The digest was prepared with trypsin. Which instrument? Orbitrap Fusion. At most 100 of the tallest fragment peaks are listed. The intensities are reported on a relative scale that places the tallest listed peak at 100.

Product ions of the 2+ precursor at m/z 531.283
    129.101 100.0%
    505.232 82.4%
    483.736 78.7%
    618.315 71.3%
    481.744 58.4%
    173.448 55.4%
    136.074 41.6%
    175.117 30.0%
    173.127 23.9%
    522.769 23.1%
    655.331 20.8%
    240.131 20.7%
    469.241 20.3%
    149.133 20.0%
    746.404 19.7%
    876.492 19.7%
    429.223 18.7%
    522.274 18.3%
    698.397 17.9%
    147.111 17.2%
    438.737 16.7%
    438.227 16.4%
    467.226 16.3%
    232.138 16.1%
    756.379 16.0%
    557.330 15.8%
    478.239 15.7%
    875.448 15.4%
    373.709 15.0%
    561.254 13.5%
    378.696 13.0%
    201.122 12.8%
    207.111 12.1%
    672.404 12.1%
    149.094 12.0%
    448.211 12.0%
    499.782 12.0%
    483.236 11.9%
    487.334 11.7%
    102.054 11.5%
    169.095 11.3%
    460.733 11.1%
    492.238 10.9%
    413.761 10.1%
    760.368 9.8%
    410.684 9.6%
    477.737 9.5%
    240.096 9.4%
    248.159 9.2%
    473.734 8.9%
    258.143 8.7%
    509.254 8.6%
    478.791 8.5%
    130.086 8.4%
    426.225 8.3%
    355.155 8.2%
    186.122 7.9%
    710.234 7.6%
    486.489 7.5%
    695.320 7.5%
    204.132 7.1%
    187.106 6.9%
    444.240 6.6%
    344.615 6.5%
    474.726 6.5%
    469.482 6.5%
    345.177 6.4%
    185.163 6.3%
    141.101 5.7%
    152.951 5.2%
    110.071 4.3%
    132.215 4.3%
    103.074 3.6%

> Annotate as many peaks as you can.
175.117 (y1 +R); 232.138 (y2 +G); 448.211 (y4 +SE); 505.232 (y5 +G); 618.315 (y6 +L); 746.404 (y7 +K); 373.709 (y7++); 875.448 (y8 +E); 438.227 (y8++); 481.744 (y9++ +S); 187.106 (b2 +VS); 444.240 (b4 +EK); 557.330 (b5 +L); 429.223 (y8-H2O++); 169.095 (b2-H2O); 522.274 (precursor-H2O++); 522.769 (precursor-NH3++); 240.131 (int. LGS-H2O); 258.143 (int. LGS); 102.054 (imm. E)

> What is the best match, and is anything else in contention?
VSEKLGSEGR
Confidence: 0.99

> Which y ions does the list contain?
y1, y2, y4, y5, y6, y7, y8 and y9.

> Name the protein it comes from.
Phosphoglucosamine mutase (glmM, C0CU76, [Clostridium] asparagiforme), residues 399 to 408.

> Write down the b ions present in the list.
b2, b4 and b5.